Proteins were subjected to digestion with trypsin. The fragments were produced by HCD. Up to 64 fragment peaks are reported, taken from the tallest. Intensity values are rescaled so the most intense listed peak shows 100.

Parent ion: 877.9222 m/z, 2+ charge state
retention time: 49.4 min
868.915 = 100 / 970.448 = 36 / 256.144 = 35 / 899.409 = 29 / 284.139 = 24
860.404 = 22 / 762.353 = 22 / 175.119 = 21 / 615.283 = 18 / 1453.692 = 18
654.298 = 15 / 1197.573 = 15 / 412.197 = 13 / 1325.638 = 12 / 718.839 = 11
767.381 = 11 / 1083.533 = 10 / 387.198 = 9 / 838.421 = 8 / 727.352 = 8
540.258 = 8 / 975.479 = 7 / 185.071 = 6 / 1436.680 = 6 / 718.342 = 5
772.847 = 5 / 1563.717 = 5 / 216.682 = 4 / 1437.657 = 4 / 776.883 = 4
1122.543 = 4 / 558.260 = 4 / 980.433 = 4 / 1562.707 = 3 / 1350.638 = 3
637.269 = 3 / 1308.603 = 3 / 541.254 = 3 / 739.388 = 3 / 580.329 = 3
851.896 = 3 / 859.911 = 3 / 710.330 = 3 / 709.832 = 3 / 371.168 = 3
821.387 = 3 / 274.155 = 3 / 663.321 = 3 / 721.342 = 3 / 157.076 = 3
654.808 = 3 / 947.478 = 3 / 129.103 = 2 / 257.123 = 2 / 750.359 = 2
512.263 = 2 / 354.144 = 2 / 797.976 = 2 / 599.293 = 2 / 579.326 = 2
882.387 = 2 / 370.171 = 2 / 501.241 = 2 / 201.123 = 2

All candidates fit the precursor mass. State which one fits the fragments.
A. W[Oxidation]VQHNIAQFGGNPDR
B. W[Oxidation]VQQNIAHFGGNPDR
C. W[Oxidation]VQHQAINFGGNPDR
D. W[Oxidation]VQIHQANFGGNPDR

Selected: B, W[Oxidation]VQQNIAHFGGNPDR.

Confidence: highly likely
Marked peaks:
- 175.119: y1
- 387.198: y3
- 501.241: y4
- 615.283: y6
- 762.353: y7
- 899.409: y8
- 970.448: y9
- 1083.533: y10
- 1325.638: y12
- 663.321: y12++
- 1453.692: y13
- 727.352: y13++
- 776.883: y14++
- 1197.573: b10
- 599.293: b10++
- 370.171: y3-NH3
- 882.387: y8-NH3
- 1308.603: y12-NH3
- 654.808: y12-NH3++
- 718.342: y13-H2O++
- 718.839: y13-NH3++
- 284.139: b2-H2O
- 412.197: b3-H2O
- 540.258: b4-H2O
- 654.298: b5-H2O
- 767.381: b6-H2O
- 838.421: b7-H2O
- 975.479: b8-H2O
- 1122.543: b9-H2O
- 1350.638: b12-H2O
- 1562.707: b14-H2O
- 274.155: a2
- 868.915: parent-H2O++
- 257.123: int(QQ)
- 371.168: int(QQN)
- 1563.717: b14-H2O iso1